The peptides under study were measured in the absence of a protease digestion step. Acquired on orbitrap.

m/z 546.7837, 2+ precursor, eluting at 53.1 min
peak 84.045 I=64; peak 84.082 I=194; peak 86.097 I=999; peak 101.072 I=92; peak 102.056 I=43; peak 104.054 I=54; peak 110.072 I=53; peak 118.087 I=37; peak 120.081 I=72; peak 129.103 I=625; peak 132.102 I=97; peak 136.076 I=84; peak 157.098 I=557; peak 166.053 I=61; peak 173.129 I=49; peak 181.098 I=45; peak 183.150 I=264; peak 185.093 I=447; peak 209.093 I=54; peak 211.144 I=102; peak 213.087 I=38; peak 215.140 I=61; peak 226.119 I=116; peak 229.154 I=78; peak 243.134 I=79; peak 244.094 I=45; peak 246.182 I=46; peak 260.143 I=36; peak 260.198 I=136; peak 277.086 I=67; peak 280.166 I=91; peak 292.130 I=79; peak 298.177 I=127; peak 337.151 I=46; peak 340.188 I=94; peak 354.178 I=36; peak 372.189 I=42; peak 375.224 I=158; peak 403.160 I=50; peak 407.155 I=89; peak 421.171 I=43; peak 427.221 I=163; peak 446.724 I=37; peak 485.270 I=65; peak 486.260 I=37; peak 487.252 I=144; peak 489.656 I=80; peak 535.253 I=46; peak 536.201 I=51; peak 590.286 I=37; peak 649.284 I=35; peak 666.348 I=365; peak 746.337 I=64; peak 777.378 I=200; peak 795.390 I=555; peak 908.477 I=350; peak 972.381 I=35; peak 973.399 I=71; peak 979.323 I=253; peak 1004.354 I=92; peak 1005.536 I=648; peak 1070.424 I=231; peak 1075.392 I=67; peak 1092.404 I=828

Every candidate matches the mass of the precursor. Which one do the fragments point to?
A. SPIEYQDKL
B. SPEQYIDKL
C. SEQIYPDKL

Selected: A, SPIEYQDKL.

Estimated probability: 0.99
Matched peaks:
84.045 E-H2O immonium
84.082 K-NH3 immonium
86.097 L/I immonium
101.072 Q immonium
102.056 E immonium
132.102 y1
136.076 Y immonium
157.098 a2
183.150 internal PI-CO
185.093 b2
211.144 internal PI
215.140 internal IE-CO
243.134 internal IE
244.094 internal QD
260.198 y2
280.166 b3-H2O
292.130 internal YQ
298.177 b3
340.188 internal PIE
372.189 internal QDK
375.224 y3
403.160 internal EYQ-H2O
407.155 internal YQD
421.171 internal EYQ
427.221 b4
485.270 y4-H2O
486.260 y4-NH3
535.253 internal YQDK
536.201 internal EYQD
590.286 b5
666.348 y5
746.337 internal PIEYQD
777.378 y6-H2O
795.390 y6
908.477 y7
1005.536 y8